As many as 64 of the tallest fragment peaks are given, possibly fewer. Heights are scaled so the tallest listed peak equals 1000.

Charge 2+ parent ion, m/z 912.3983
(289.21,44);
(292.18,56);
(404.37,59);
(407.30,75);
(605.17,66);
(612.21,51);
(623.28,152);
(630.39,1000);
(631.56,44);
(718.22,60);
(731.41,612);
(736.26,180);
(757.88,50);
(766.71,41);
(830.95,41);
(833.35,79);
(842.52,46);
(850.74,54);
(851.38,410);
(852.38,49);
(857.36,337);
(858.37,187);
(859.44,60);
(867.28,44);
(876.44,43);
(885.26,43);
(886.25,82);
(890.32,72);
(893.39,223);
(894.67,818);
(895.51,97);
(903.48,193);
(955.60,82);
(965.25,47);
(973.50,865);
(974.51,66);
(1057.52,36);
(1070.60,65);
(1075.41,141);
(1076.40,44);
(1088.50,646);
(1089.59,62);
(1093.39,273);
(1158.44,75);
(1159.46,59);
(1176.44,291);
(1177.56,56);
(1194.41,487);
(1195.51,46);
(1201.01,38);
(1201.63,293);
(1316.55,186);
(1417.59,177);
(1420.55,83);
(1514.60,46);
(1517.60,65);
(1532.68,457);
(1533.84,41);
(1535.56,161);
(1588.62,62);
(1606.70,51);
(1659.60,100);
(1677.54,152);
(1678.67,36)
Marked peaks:
  289.21 y3
  292.18 b2
  404.37 y4
  605.17 b5-H2O
  612.21 y6-H2O
  623.28 b5
  630.39 y6
  631.56 y6 iso1
  718.22 b6-H2O
  731.41 y7
  736.26 b6
  757.88 y15-H2O++
  830.95 y16++
  833.35 b7-H2O
  842.52 y8-NH3
  851.38 b7
  852.38 b7 iso1
  890.32 b8-H2O
  903.48 parent-H2O++
  965.25 b9
  973.50 y10
  974.51 y10 iso1
  1070.60 y11-H2O
  1075.41 b10-H2O
  1088.50 y11
  1089.59 y11 iso1
  1093.39 b10
  1176.44 b11-H2O
  1194.41 b11
  1195.51 b11 iso1
  1201.63 y12
  1316.55 y13
  1417.59 y14
  1420.55 b13
  1514.60 y15-H2O
  1517.60 b14-H2O
  1532.68 y15
  1533.84 y15 iso1
  1535.56 b14
  1588.62 b15-H2O
  1606.70 b15
  1659.60 b16-H2O
  1677.54 b16
  1678.67 b16 iso1
Possible identities:
1. YQDTDLDGGQTPEDAAK, probability 99%
Elemental formula: C75H114N20O33; Calculated mass: 1822.7857 Da; Error: -2.0 ppm; Matched intensity: 77%; Bonds covered: 14 of 16; Source protein: Anthranilate phosphoribosyltransferase (trpD, Q8AAD5); Protein positions: 252-268; Organism: Bacteroides thetaiotaomicron; Neutral mass: 1822.782 Da; Order not shown by the fragments: P12-E13

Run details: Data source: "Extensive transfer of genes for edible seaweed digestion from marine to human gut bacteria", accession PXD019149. The sample derives from Bacteroides thetaiotaomicron. Bacteroides thetaiotaomicron strain 3731 was grown on seaweed-derived carrageenan or galactose as the sole carbon source, in triplicate. Soluble, secreted and membrane proteomes were enriched and analysed by LC-MS/MS to find proteins used in seaweed polysaccharide degradation. Sample conditions: strain: 3731. Proteins were subjected to digestion with trypsin. Instrument = LTQ Orbitrap Classic. Fragments were measured at unit resolution, so match them within 0.5 m/z.